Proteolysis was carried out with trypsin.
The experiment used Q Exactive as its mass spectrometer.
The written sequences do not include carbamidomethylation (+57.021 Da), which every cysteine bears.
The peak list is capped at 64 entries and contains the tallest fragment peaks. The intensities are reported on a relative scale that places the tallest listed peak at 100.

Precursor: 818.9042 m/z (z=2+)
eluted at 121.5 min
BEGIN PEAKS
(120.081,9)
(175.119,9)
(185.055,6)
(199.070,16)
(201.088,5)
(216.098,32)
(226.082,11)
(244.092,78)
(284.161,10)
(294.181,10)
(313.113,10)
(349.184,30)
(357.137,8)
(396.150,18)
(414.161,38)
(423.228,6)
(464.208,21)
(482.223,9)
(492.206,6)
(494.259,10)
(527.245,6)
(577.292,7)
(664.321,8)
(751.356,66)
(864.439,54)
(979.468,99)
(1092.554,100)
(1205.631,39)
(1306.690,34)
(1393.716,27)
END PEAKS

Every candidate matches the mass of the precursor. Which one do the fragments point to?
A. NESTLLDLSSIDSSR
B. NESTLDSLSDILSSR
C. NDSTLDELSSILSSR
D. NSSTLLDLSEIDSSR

Answer: A

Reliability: 0.99
Peak identities: 175.119 (y1); 216.098 (a2); 226.082 (b2-H2O); 244.092 (b2); 313.113 (b3-H2O); 349.184 (y3); 414.161 (b4-H2O); 464.208 (y4); 527.245 (b5-H2O); 577.292 (y5); 664.321 (y6); 751.356 (y7); 864.439 (y8); 979.468 (y9); 1092.554 (y10); 1205.631 (y11); 1306.690 (y12); 1393.716 (y13)